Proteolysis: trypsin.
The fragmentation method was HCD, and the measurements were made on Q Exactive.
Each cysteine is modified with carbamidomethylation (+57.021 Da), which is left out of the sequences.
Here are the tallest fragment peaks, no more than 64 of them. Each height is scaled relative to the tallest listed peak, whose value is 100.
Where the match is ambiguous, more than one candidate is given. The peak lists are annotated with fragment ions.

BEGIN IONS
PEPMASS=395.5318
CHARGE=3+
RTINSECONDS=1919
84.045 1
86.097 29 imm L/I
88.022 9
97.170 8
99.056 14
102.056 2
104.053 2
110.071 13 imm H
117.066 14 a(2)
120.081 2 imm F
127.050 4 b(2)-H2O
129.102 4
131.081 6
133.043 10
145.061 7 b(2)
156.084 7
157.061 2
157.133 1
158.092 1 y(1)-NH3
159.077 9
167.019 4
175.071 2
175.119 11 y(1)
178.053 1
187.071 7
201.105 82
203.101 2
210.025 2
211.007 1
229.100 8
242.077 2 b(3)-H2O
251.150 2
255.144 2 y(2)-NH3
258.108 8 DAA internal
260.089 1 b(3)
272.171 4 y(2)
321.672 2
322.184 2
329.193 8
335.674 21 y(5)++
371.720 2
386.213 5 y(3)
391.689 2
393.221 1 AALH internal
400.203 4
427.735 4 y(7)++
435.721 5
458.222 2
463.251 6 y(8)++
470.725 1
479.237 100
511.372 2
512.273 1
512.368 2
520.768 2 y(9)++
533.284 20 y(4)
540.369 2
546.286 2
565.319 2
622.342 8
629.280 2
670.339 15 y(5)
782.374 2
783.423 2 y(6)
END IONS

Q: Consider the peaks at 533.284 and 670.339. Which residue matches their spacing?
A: Gap 137.055: histidine (H), residue mass 137.059.

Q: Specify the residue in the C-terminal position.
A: Arginine, i.e. R.

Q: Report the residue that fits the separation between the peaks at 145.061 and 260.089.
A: gap=115.028; residue=aspartate (D); residue mass=115.027

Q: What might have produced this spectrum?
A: GSDAALHFNPR - confident, 99%

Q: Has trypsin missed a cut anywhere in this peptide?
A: No missed sites.

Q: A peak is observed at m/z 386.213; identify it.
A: m/z 386.213 is labelled y(3), which refers to the last 3 residues (NPR), charge 1+.